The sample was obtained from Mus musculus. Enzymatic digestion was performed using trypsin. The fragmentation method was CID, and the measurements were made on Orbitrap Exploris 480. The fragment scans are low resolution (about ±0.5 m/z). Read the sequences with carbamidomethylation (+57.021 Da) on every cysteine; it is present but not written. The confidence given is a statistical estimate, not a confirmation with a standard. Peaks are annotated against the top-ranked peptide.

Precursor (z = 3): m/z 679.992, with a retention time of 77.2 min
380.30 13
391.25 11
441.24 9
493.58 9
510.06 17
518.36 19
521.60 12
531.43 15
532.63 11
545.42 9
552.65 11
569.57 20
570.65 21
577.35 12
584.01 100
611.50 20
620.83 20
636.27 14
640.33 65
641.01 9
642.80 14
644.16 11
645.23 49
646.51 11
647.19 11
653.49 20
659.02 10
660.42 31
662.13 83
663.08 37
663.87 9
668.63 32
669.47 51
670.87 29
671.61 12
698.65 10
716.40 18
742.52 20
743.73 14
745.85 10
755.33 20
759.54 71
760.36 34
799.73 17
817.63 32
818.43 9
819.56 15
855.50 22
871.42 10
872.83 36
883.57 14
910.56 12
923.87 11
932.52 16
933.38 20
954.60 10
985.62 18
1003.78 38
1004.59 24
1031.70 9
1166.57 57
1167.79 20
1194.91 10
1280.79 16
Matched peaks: 518.36 is y4, 646.51 is y5 +K, 1166.57 is y9, 584.01 is y9++, 872.83 is b9, 1003.78 is b10 +M, 932.52 is b17++, 985.62 is b10-H2O, 493.58 is b10-H2O++, 640.33 is b12++ or y10++, 742.52 is b8-NH3 or y6-NH3, 759.54 is y6 or b8, 1004.59 is b10 M+1
Best match: AAAEAANCIMEM(ox)LKDEVR [low] or AAAEAANCIM(ox)EMLKDEVR [low]
The peaks do not settle the modification site.
Protein match: type I protein arginine methyltransferase (Prmt1, A0A171KXD3)
Taxon: Mus musculus
Observed mass: 2036.954 Da